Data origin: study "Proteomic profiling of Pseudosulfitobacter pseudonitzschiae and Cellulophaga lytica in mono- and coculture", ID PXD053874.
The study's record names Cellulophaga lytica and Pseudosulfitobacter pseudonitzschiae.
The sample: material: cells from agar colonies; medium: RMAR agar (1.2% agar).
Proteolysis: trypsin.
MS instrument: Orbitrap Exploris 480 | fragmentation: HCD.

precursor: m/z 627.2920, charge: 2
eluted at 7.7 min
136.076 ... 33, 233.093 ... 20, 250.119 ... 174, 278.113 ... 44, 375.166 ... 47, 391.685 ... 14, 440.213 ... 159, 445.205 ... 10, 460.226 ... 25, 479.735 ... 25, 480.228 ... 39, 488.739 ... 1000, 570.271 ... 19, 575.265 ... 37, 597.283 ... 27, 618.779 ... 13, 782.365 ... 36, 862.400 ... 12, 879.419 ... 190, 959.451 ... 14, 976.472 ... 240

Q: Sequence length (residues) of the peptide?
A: 11 residues in total.

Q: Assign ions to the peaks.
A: 460.226 [y4], 597.283 [y5], 782.365 [y7], 391.685 [y7(2+)], 879.419 [y8], 440.213 [y8(2+)], 976.472 [y9], 488.739 [y9(2+)], 570.271 [y10(2+)], 278.113 [b2], 375.166 [b3], 862.400 [y8-NH3], 959.451 [y9-NH3], 480.228 [y9-NH3(2+)], 250.119 [a2], 618.779 [parent-NH3(2+)], 136.076 [Y immonium]

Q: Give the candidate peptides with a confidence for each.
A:
#1 NYPPGQHGNNR [0.99]